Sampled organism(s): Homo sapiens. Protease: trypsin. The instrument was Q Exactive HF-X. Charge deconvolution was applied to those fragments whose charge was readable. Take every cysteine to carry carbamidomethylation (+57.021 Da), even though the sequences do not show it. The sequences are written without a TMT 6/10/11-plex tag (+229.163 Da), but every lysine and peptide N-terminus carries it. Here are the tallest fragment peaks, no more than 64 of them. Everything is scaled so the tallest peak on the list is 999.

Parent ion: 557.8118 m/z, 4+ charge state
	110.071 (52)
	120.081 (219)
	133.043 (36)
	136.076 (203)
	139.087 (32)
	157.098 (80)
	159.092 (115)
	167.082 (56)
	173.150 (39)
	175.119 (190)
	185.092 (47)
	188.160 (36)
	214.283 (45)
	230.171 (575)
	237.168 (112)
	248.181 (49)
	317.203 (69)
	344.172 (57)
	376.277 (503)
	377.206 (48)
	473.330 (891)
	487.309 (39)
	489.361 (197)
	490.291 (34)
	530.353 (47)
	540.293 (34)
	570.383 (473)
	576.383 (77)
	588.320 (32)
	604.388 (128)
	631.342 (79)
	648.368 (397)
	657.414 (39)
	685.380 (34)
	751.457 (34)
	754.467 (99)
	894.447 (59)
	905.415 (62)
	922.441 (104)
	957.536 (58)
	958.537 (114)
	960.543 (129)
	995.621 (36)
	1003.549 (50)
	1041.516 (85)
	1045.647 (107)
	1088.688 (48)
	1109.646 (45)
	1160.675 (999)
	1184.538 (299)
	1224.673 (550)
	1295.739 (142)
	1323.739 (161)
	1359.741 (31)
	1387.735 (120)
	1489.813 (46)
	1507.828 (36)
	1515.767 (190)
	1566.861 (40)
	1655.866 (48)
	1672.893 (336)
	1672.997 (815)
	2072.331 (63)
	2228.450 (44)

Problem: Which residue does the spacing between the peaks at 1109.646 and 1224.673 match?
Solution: The spacing comes out at 115.027. That corresponds to aspartate (D), residue mass 115.027.

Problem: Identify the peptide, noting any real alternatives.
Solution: M[+15.9949]LFKDDYPSSPPK
Certainty: confident, 99%
Other candidates: n/a

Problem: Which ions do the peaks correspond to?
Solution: 120.081 is F immonium, 136.076 is Y immonium, 230.171 is whole tag, 237.168 is y2^2, 376.277 is y1, 377.206 is b1, 473.330 is y2, 490.291 is b2, 570.383 is y3, 588.320 is int KDD, 657.414 is y4, 1045.647 is b5-CH4SO, 1109.646 is b5, 1160.675 is b6-CH4SO, 1224.673 is b6, 1323.739 is b7-CH4SO, 1359.741 is a7, 1387.735 is b7, 1507.828 is b9-CH4SO